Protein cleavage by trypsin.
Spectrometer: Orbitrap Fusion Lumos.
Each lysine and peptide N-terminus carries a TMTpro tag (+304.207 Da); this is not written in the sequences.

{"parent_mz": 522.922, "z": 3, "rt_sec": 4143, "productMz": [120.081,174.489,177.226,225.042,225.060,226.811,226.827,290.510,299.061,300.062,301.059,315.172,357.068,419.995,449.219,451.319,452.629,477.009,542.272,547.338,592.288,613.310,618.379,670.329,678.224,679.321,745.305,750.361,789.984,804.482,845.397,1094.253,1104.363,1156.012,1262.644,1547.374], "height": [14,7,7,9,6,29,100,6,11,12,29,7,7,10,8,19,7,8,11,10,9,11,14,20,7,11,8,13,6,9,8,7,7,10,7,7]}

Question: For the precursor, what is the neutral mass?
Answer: The value is 1565.744 Da, the product of (m/z − 1.00728) and 3.

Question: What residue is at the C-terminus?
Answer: Arginine (R)

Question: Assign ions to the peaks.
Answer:
542.272,y4
613.310,y5 +A
670.329,y6 +G
592.288,b3 +GDD
679.321,b4 +S
750.361,b5 +A
120.081,immonium F

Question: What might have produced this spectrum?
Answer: {"GDDSAFGAYFGR": "99%"}

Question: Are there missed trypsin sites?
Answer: It has none.

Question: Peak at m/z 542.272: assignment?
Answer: Ion y4 is the peak at m/z 542.272: the last 4 residues (YFGR), charge 1+.

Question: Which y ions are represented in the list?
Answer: y4, y5 and y6.